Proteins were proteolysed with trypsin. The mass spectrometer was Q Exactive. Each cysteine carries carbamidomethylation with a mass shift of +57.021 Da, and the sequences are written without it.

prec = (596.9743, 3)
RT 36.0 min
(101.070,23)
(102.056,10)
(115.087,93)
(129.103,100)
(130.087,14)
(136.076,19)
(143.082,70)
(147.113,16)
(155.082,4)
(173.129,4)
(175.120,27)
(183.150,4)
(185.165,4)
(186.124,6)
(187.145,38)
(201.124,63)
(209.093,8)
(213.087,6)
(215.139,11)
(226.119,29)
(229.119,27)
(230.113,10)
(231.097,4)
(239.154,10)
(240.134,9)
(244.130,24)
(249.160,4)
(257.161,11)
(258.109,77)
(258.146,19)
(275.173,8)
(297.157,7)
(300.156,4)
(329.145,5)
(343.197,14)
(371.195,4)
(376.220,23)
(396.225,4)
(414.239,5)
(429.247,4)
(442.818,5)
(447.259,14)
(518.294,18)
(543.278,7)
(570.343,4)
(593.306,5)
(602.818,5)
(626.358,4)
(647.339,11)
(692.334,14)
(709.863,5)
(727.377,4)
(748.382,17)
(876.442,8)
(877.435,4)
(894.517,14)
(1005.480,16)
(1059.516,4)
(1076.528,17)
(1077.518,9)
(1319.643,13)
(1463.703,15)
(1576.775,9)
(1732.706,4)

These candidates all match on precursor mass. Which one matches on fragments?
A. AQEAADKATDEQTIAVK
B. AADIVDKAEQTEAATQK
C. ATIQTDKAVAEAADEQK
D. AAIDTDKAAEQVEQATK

Option B: AADIVDKAEQTEAATQK.

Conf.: confident, 99%
Interpreted peaks: 101.07 immonium Q, 102.06 immonium E, 115.09 a2, 129.10 y1-H2O, 130.09 y1-NH3, 143.08 b2, 147.11 y1, 201.12 int(DI-CO), 213.09 int(TE-H2O), 229.12 int(DI), 230.11 a3, 231.10 int(TE), 244.13 int(DK), 257.16 y2-H2O, 258.11 b3, 258.15 y2-NH3, 275.17 y2, 300.16 int(ADI), 329.15 int(AEQ), 343.20 a4, 371.20 b4, 376.22 y3, 414.24 int(VDKA), 429.25 y4-H2O, 447.26 y4, 518.29 y5, 602.82 y11(2+), 647.34 y6, 709.86 y13(2+), 748.38 y7, 876.44 y8, 1005.48 y9, 1076.53 y10, 1319.64 y12